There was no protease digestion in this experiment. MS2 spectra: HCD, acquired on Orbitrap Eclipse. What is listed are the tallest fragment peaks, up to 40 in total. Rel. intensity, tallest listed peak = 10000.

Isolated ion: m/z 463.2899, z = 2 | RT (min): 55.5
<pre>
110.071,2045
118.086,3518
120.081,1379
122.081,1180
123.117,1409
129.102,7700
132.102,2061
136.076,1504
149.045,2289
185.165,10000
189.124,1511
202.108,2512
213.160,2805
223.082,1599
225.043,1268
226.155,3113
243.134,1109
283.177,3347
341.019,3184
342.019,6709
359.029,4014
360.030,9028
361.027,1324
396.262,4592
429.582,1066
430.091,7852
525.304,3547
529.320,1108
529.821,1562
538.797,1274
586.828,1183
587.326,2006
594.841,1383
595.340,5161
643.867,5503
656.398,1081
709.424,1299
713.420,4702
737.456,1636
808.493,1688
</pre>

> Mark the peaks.
118.09 y1 | 189.12 y2 | 656.40 y6 | 713.42 y7 | 213.16 b2 | 737.46 b7 | 808.49 b8 | 185.17 a2 | 283.18 int. GPK | 396.26 int. LGPK

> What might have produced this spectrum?
VLGPKIEAV (very strong)

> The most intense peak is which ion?
The annotation at m/z 185.165 is a2, which stands for the first 2 residues (VL), charge 1+, minus CO.

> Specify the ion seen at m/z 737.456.
m/z 737.456 represents b7, namely the first 7 residues (VLGPKIE), charge 1+.

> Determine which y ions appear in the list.
y1, y2, y6 and y7.

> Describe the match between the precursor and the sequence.
Using the theoretical m/z of 463.2895, one obtains an error of +0.9 ppm.